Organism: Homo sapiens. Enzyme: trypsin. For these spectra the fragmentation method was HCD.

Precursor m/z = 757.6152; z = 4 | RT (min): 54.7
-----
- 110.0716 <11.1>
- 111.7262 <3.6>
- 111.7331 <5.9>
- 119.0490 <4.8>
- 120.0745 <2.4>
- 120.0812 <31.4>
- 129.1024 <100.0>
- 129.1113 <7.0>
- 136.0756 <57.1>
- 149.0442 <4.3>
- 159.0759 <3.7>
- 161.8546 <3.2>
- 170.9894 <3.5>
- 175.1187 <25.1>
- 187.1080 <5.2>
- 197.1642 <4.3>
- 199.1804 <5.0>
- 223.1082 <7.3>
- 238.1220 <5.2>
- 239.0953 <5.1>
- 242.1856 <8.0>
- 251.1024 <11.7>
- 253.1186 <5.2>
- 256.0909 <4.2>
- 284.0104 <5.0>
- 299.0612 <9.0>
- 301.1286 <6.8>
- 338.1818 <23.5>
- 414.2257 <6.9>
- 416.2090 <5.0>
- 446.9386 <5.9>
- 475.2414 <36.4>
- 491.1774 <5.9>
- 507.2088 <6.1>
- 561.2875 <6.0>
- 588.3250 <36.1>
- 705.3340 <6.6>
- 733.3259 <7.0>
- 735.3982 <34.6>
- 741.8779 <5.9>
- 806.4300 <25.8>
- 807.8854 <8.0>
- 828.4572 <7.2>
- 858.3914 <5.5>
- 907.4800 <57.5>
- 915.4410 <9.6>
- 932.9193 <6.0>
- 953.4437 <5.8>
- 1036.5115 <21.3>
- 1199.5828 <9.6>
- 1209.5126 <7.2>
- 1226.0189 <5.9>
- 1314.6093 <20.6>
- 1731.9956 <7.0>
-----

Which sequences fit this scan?
IKLGDYHFYGFGTDVDYETAFIHYR
Confidence: high

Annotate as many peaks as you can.
110.07 → imm(H)
120.08 → imm(F)
136.08 → imm(Y)
159.08 → int. GT
175.12 → y1
238.12 → y3++
242.19 → b2
301.13 → int. YH
338.18 → y2
414.23 → b7++
475.24 → y3
507.21 → int. VDYE
588.33 → y4
735.40 → y5
806.43 → y6
807.89 → b14++
907.48 → y7
1036.51 → y8
1199.58 → y9
1314.61 → y10

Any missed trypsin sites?
1 (after K2).

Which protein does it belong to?
Protein sel-1 homolog 1 (SEL1L, Q9UBV2), residues 631 to 655.

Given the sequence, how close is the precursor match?
Calculated m/z 757.6133 implies an error of +2.6 ppm.

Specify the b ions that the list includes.
b2, b7 and b14.